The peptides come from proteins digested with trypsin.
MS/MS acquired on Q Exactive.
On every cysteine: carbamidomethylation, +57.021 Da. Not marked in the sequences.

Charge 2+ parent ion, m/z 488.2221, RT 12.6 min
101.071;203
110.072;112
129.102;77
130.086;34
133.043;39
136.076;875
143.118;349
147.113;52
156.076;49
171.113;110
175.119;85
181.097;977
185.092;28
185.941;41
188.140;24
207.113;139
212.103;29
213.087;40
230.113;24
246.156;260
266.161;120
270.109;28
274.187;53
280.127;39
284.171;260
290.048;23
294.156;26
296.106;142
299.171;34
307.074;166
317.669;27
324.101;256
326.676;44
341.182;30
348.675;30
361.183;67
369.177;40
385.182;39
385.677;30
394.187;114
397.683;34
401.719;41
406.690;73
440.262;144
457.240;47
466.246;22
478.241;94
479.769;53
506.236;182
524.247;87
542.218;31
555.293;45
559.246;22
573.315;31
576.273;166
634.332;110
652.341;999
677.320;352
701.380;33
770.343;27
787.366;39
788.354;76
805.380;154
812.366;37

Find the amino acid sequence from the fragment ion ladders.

The uncharged mass of the precursor at m/z 488.2221 (2+) is 974.430 Da.

With water plus a proton (19.018) as the starting point, the y ladder from the C-terminus reads:
y1 147.113: +128.095 = K
y2 284.171: +137.058 = H
y? 440.262: +156.091 = a gap that could be R, or G + V
y? 555.293: +115.031 = D
y? 652.341: +97.048 = P
y? 812.366: +160.025 = C(+57.02)
How far from the last y ion to MH+? 163.07 = Y

What the steps support is YCPD<156.091>HK; they leave the rest open.

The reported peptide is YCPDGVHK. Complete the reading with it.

156.091 Da is GV, whose residues add up to 156.090.
Total: 974.428 Da calculated, 974.430 Da from the precursor.

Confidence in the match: 99%
Peak identities: 110.072 (imm H); 129.102 (y1-H2O); 130.086 (y1-NH3); 133.043 (imm C(cam)); 136.076 (imm Y); 147.113 (y1); 185.092 (int PD-CO); 213.087 (int PD); 266.161 (y2-H2O); 270.109 (int PDG); 284.171 (y2); 294.156 (int GVH); 296.106 (a2); 317.669 (y6-H2O 2+); 324.101 (b2); 326.676 (y6 2+); 369.177 (int PDGV); 397.683 (y7-H2O 2+); 406.690 (y7 2+); 440.262 (y4); 506.236 (int PDGVH); 555.293 (y5); 634.332 (y6-H2O); 652.341 (y6); 812.366 (y7)